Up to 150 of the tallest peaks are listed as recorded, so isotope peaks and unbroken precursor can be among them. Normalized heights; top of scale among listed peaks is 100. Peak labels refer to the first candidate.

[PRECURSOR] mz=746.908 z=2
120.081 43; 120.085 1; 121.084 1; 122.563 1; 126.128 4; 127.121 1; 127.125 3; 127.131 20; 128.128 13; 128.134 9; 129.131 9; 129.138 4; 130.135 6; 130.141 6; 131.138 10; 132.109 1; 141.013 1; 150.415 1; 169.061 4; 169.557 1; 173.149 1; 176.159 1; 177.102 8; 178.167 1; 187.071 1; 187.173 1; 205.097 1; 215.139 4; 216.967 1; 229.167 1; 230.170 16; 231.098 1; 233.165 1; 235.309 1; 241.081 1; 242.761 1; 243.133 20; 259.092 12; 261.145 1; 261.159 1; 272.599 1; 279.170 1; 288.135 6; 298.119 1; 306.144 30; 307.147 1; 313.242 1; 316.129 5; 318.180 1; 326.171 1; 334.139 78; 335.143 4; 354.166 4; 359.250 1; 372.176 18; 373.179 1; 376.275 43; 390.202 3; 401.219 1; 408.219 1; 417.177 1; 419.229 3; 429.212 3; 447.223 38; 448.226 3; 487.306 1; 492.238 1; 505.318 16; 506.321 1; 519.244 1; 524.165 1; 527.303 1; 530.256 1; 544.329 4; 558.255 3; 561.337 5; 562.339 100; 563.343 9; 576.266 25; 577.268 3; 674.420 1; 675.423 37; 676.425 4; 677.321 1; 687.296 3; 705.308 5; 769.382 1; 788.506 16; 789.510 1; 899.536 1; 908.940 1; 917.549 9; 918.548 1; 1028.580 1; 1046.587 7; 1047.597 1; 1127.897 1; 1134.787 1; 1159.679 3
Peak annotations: 376.275 [y1], 505.318 [y2], 562.339 [y3], 675.423 [y4], 788.506 [y5], 917.549 [y6], 1046.587 [y7], 1159.679 [y8], 187.071 [b2], 334.139 [b3], 447.223 [b4], 576.266 [b5], 705.308 [b6], 359.250 [y1-NH3], 487.306 [y2-H2O], 544.329 [y3-H2O], 899.536 [y6-H2O], 1028.580 [y7-H2O], 169.061 [b2-H2O], 316.129 [b3-H2O], 429.212 [b4-H2O], 558.255 [b5-H2O], 687.296 [b6-H2O], 306.144 [a3], 419.229 [a4], 177.102 [internal GF-CO], 205.097 [internal GF], 215.139 [internal LE-CO], 231.098 [internal EE-CO], 233.165 [internal FL-CO], 241.081 [internal EE-H2O], 243.133 [internal LE], 259.092 [internal EE], 261.159 [internal FL], 318.180 [internal GFL], 354.166 [internal LEE-H2O], 372.176 [internal LEE], 390.202 [internal FLE], 519.244 [internal FLEE], 120.081 [immonium F], 230.170 [cleaved tag], 126.128 [reporter ion], 127.121 [reporter ion], 127.125 [reporter ion], 127.131 [reporter ion], 128.128 [reporter ion], 128.134 [reporter ion], 129.131 [reporter ion], 129.138 [reporter ion], 130.135 [reporter ion], 130.141 [reporter ion], 131.138 [reporter ion], 121.084 [immonium F isotope], 307.147 [a3 isotope], 335.143 [b3 isotope], 373.179 [internal LEE isotope], 448.226 [b4 isotope], 506.321 [y2 isotope], 563.343 [y3 isotope], 577.268 [b5 isotope], 676.425 [y4 isotope], 789.510 [y5 isotope], 918.548 [y6 isotope], 1047.597 [y7 isotope]
First choice: (+42.01)-SGFLEELLGEK(+229.16)
Estimated confidence: 99%
Calculated mass: 1491.8024 Da
Backbone bonds with an ion: 9 of 10
Taxon: Homo sapiens
Order taken from the database: S1-G2

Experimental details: The sample analysed here came from Homo sapiens. Conditions of this sample: material: lung tissue; clinical group: never-smoker lung adenocarcinoma without EGFR or ALK alteration; extract: tryptic peptides, high-pH reversed-phase fraction, global proteome; fraction: 13. The protease used was trypsin. Acquired on Q Exactive with HCD.